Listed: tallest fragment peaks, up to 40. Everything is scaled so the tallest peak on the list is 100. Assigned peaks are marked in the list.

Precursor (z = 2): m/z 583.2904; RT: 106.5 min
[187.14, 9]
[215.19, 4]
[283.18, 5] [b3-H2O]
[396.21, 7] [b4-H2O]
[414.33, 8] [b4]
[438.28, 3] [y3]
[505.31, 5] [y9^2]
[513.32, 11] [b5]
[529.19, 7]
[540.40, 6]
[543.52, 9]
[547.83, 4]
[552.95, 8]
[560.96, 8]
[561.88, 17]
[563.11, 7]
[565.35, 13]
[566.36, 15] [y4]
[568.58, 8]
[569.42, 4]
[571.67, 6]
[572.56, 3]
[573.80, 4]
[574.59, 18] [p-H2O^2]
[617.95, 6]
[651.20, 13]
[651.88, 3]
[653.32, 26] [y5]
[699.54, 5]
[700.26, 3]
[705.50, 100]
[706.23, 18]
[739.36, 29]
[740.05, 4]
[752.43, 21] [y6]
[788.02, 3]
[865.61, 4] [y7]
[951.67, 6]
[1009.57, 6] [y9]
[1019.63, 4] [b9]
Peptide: [+43.0058]-IGSLVSQC[+57.0215]MK
Est. probability: 85%
Chemical formula: C47H84N14O16S2
Error: +2.7 ppm
Backbone bonds with an ion: 7 of 9
Species: Bacillus subtilis
Precursor neutral mass: 1164.566 Da
Residues whose order the peaks leave open: G2-S3, C8-M9

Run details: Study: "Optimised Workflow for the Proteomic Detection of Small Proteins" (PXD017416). Sampled organism(s): Bacillus subtilis subsp. subtilis str. 168. Sample details: strain: 168 trp+; material: cells; extract: Lys-C digest; method: LTQ Orbitrap Elite, CID. The fragmentation method was CID. Fragments were measured at unit resolution, so match them within 0.5 m/z.